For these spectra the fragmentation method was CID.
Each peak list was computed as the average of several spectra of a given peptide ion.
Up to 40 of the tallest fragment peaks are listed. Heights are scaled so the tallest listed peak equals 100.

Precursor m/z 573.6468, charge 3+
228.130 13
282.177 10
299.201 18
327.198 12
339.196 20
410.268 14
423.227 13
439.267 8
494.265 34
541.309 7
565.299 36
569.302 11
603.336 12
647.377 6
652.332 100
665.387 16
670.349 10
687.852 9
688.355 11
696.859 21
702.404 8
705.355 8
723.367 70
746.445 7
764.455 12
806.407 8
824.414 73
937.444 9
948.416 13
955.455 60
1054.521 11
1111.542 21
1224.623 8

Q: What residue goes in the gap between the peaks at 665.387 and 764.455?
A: A difference of 99.068 is observed; it matches valine (V), residue mass 99.068.

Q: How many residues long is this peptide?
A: The peptide is 18 residues long.

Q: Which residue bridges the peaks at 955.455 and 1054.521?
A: Delta = 99.066; match: valine (V) (residue mass 99.068).

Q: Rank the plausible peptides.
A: GLGVPALGVMTASAATFR (high, 99%)

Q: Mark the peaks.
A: y6 at 652.33; y8 at 824.41; y7 at 723.37; y9 at 955.46; y5 at 565.30; y4 at 494.27; y14++ at 696.86; y11 at 1111.54; internal-PALG at 339.20; a4 at 299.20; b8 at 665.39; b3 at 228.13; y3 at 423.23; b9 at 764.46; b4 at 327.20; internal-PALGVM at 569.30; y10 at 1054.52; y14-H2O++ 13C at 688.36; internal-PAL at 282.18; y9-H2O at 937.44; y14-H2O++ at 687.85; y12 at 1224.62; y8-H2O at 806.41; y7-H2O at 705.36; b9-H2O at 746.45; b8-H2O at 647.38

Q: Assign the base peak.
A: The peak at m/z 652.332 comes from y6, that is, the last 6 residues (SAATFR), charge 1+.

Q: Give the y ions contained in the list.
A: y3, y4, y5, y6, y7, y8, y9, y10, y11, y12 and y14.

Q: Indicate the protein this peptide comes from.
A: DIMBOA UDP-glucosyltransferase BX8 (Bx8, Q8W2B7), residues 131 to 148.

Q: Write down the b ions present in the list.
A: b3, b4, b8 and b9.